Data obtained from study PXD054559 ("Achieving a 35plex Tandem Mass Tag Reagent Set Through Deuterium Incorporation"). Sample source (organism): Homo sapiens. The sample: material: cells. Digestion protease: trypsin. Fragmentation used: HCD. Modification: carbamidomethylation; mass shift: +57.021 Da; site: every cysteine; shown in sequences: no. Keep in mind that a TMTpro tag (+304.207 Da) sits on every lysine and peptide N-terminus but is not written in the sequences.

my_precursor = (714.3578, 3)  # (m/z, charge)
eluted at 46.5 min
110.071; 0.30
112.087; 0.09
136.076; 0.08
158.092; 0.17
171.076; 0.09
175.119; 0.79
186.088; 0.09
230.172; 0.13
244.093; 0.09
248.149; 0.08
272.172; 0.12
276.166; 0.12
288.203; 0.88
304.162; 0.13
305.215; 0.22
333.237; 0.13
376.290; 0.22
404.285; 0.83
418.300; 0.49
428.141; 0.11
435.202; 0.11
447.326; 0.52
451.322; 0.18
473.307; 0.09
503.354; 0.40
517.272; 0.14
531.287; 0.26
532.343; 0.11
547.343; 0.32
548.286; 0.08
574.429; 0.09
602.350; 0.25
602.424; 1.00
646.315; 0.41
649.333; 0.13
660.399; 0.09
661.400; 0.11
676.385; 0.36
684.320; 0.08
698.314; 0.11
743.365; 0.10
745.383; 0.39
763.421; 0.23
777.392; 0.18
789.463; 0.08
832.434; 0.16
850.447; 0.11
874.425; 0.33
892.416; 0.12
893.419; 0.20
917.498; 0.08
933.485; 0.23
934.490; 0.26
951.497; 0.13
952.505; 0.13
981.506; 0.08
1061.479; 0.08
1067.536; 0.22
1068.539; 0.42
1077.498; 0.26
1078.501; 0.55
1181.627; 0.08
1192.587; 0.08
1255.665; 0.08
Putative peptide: LEESSTIGQDQTLMER
Chance of being right: 90%
Modified residues: only the fixed ones | Elemental formula: C82[13C]7H150N22[15N]2O34S | Error: -5.9 ppm | Backbone bonds with an ion: 14 of 15 | Protein: SRSF protein kinase 1 (SRPK1, Q96SB4) | Position in protein: 330-345 | Organism: Homo sapiens | Observed mass: 2140.052 Da
Identified fragments:
ion	m/z
imm. R-NH3	112.09
y1-NH3	158.09
y1	175.12
y2	304.16
tag ion	305.22
b1	418.30
y3	435.20
b2	547.34
y4	548.29
y11^2+	646.32
y5	649.33
b3	676.39
b4	763.42
y6	777.39
b5-H2O	832.43
b5	850.45
y7	892.42
b6-H2O	933.49
b6-H2O 13C	934.49
b6	951.50
b6 13C	952.51
y9	1077.50